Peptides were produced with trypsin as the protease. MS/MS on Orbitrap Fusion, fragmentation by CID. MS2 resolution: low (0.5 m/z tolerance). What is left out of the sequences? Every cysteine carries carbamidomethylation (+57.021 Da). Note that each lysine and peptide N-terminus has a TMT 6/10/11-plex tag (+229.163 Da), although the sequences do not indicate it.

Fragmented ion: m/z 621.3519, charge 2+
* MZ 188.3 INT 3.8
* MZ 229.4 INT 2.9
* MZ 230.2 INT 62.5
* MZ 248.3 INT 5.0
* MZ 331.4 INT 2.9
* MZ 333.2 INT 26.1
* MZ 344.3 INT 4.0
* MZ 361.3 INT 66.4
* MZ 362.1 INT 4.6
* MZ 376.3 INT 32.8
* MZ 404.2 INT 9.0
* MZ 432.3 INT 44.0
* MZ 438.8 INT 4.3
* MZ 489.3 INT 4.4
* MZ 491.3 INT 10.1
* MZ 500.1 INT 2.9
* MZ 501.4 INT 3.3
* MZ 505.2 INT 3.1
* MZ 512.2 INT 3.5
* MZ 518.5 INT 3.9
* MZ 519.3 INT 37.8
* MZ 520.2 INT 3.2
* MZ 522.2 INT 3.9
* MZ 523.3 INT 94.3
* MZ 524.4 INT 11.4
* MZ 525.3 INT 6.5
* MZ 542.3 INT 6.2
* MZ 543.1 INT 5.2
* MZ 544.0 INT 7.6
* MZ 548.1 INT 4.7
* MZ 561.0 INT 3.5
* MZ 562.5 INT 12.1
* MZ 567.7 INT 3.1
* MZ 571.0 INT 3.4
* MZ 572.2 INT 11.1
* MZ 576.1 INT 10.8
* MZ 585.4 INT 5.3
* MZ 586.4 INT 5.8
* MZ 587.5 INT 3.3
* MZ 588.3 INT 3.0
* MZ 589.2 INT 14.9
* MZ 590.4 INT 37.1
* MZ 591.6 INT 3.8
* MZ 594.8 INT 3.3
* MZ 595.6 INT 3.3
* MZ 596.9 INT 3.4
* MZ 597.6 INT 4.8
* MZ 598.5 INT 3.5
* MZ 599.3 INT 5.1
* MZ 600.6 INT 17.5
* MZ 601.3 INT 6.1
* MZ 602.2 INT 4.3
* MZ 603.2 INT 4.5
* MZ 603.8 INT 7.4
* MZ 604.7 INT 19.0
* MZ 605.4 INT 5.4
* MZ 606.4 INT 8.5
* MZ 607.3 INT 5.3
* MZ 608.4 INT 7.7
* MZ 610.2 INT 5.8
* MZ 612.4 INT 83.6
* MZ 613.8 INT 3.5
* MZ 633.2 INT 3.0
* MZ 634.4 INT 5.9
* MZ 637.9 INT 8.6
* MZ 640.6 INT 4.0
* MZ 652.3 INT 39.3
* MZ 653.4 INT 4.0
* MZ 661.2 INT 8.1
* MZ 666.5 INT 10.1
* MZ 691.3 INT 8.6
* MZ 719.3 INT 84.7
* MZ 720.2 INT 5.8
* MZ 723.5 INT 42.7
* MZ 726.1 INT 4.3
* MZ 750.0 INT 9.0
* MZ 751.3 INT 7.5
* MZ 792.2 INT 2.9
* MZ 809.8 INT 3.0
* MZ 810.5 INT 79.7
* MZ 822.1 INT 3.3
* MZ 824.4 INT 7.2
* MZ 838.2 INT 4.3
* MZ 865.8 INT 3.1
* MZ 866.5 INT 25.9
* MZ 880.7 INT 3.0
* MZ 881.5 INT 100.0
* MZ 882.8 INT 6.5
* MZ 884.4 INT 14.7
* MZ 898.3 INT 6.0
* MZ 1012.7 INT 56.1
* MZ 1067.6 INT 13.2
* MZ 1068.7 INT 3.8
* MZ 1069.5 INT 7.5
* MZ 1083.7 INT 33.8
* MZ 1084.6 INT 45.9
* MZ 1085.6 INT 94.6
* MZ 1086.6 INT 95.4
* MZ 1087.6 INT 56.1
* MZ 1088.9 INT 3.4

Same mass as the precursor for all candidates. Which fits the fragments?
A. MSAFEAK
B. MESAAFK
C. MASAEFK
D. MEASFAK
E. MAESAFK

MASAEFK, listed as C.

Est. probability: 0.99
Interpreted peaks: 333.2 (a1) | 361.3 (b1) | 362.1 (b1 13C) | 376.3 (y1) | 404.2 (a2) | 432.3 (b2) | 491.3 (a3) | 519.3 (b3) | 520.2 (b3 13C) | 523.3 (y2) | 524.4 (y2 13C) | 590.4 (b4) | 612.4 (precursor-H2O^2) | 634.4 (y3-H2O) | 652.3 (y3) | 653.4 (y3 13C) | 719.3 (b5) | 720.2 (b5 13C) | 723.5 (y4) | 810.5 (y5) | 866.5 (b6) | 881.5 (y6)